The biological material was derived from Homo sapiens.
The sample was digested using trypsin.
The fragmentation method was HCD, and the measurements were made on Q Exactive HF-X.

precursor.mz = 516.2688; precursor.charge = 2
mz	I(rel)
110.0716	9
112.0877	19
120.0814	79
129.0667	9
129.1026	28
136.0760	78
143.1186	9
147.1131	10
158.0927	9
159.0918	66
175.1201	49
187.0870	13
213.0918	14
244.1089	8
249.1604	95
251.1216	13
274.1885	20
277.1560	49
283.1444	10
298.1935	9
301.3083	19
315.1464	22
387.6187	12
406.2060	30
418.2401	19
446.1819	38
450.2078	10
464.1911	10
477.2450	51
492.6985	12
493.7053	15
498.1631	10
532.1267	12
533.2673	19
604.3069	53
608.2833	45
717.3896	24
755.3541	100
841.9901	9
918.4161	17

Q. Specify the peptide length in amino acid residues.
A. 10 amino acid residues.

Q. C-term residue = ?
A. R, that is, arginine.

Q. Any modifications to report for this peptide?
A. No modifications to list.

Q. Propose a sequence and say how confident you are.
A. AGWLADGSVR (confidence 0.99)

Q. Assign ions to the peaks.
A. 159.0918 (imm(W)); 604.3069 (y6); 175.1201 (y1); 717.3896 (y7); 315.1464 (b3); 274.1885 (y2); 112.0877 (imm(R-NH3)); 418.2401 (y4); 533.2673 (y5); 158.0927 (y1-NH3); 129.0667 (b2)

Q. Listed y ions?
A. y1, y2, y4, y5, y6 and y7.

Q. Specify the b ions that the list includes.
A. b2 and b3.